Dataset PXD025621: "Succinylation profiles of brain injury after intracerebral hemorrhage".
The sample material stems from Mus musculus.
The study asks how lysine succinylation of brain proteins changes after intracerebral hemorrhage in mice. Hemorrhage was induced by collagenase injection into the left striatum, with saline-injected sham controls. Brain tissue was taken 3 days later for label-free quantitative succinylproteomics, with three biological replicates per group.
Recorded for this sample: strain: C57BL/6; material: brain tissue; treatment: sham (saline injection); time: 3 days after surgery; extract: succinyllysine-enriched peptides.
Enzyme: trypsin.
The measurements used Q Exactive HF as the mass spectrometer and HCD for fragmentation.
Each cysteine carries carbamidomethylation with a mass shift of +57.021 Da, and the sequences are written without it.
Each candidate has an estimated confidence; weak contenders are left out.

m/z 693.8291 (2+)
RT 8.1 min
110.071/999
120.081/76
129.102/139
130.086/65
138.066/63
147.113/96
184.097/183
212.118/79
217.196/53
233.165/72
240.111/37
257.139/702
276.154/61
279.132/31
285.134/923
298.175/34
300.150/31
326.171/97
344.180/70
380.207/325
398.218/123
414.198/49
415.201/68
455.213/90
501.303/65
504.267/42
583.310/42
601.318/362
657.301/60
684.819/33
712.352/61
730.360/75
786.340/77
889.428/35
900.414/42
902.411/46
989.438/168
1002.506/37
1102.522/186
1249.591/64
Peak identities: y1 = 147.113; y2 = 276.154; y3 = 504.267; y4 = 601.318; y5 = 730.360; y7 = 902.411; y8 = 989.438; y9 = 1102.522; y10 = 1249.591; b2 = 285.134; b3 = 398.218; b6 = 657.301; b7 = 786.340; y1-H2O = 129.102; y1-NH3 = 130.086; y4-H2O = 583.310; y5-H2O = 712.352; b3-H2O = 380.207; a2 = 257.139; parent-H2O++ = 684.819; int PK[Succinyl]-CO = 298.175; int PK[Succinyl] = 326.171; int EPK[Succinyl] = 455.213; imm. H = 110.071; imm. F = 120.081
Candidate: HFISGDEPK[Succinyl]EK
Match confidence: 0.99
Competing matches: none close
Modifications: succinylation on K9 | Bonds covered: 9 of 10 | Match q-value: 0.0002 | Organism: Mus musculus | Precursor neutral mass: 1385.644 Da | Order taken from the database: G5-D6